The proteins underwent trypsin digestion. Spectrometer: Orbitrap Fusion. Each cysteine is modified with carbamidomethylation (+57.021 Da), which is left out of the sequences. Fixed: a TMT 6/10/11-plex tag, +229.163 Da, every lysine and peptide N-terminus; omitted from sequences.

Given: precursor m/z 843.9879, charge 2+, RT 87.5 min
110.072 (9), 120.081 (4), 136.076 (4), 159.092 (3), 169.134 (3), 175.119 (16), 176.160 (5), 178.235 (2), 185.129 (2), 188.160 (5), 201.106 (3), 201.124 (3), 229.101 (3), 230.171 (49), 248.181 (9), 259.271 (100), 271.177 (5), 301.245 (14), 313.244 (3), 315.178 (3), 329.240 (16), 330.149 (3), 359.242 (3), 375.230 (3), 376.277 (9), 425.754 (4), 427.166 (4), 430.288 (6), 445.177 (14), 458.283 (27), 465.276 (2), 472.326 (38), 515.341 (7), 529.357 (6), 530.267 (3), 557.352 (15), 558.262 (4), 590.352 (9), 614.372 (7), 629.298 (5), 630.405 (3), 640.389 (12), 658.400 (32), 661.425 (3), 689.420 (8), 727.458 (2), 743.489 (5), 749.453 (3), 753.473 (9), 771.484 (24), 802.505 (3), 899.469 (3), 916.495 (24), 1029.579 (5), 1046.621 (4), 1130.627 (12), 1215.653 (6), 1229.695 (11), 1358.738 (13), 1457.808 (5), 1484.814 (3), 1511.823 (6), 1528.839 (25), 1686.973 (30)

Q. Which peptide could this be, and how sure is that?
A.
1) VEVTIPMTDLALR, 0.99

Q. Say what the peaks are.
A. 175.119 [y1] | 185.129 [internal-LA] | 201.106 [internal-PM-28] | 201.124 [internal-VT] | 229.101 [internal-PM] | 230.171 [tag ion] | 271.177 [y2-17] | 301.245 [a1] | 329.240 [b1] | 330.149 [internal-PMT] | 359.242 [y3] | 430.288 [a2] | 445.177 [internal-PMTD] | 458.283 [b2] | 472.326 [y4] | 529.357 [a3] | 557.352 [b3] | 558.262 [internal-PMTDL] | 629.298 [internal-PMTDLA] | 630.405 [a4] | 640.389 [b4-18] | 658.400 [b4] | 743.489 [a5] | 753.473 [b5-18] | 771.484 [b5] | 899.469 [y8-17] | 916.495 [y8] | 1029.579 [y9] | 1130.627 [y10] | 1215.653 [b9] | 1229.695 [y11] | 1358.738 [y12] | 1686.973 [precursor]

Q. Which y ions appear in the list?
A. y1, y3, y4, y8, y9, y10, y11 and y12.

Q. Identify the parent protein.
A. Ribosome hibernation promotion factor (yvyD, P28368), residues 53 to 65.

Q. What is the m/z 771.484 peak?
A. The ion b5 accounts for m/z 771.484: the first 5 residues (VEVTI), charge 1+.